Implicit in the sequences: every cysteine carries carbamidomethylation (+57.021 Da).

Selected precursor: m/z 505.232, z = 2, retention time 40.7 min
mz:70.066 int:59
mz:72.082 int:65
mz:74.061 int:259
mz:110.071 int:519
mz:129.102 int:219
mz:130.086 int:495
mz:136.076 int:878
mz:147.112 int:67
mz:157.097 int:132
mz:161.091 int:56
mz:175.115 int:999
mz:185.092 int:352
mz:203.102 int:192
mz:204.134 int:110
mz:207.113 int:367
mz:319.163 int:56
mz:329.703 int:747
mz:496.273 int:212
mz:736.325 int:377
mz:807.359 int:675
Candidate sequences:
1) TTAGDEYPR: very likely
From protein: Peptidase (PP_4583, Q88E83) | Protein positions: 83-91 | Measured neutral mass: 1008.449 Da | Order not shown by the fragments: G4-R9
Explained peaks:
mz:70.066 int:59 immonium P
mz:72.082 int:65 unassigned
mz:74.061 int:259 a1
mz:110.071 int:519 unassigned
mz:129.102 int:219 unassigned
mz:130.086 int:495 unassigned
mz:136.076 int:878 immonium Y
mz:147.112 int:67 unassigned
mz:157.097 int:132 unassigned
mz:161.091 int:56 unassigned
mz:175.115 int:999 unassigned
mz:185.092 int:352 b2-H2O
mz:203.102 int:192 b2
mz:204.134 int:110 unassigned
mz:207.113 int:367 unassigned
mz:319.163 int:56 unassigned
mz:329.703 int:747 unassigned
mz:496.273 int:212 unassigned
mz:736.325 int:377 y6
mz:807.359 int:675 y7

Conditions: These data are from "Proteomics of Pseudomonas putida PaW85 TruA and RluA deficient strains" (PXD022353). The sample originates from Pseudomonas putida KT2440. The sample: strain: PaW85 (KT2440 isogenic); material: whole cells; genotype: wild type; medium: M9 glucose + casamino acids; time: mid-log phase. Enzyme used for proteolysis: trypsin. Acquired on LTQ Orbitrap XL.